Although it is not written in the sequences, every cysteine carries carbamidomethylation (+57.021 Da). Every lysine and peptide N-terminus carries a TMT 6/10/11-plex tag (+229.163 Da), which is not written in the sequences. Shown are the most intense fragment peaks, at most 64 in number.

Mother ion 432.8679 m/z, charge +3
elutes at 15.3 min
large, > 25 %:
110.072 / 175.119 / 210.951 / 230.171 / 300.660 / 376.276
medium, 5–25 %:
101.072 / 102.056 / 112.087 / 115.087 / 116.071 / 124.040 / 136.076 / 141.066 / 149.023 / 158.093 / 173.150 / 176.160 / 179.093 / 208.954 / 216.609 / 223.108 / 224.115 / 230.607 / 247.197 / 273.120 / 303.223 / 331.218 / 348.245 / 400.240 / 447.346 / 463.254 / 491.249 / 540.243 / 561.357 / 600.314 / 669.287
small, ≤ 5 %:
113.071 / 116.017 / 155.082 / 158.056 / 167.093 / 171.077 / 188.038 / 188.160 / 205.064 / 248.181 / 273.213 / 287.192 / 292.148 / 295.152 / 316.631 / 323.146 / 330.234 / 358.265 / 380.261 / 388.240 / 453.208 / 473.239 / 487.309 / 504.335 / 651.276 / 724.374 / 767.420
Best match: TCHESYDR 99%
Formula: C50[13C]4H82N15[15N]O19S
Monoisotopic mass: 1295.5767 Da
Cleavages seen: 6 of 7
Precursor neutral mass: 1295.582 Da
Annotation: E immonium 102.056, H immonium 110.072, R-17 immonium 112.087, Y immonium 136.076, y1-17 158.093, y1 175.119, intact tag 230.171, y2-17 273.120, a1 303.223, b1 331.218, y3 453.208, a2 463.254, b2-18 473.239, b2 491.249, y4 540.243, a3 600.314, y5-18 651.276, y5 669.287

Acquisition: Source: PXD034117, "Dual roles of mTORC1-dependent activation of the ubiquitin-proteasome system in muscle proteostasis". The sample material stems from Mus musculus. Recorded for this sample: material: skeletal muscle. Protease: trypsin. The data come from Q Exactive HF.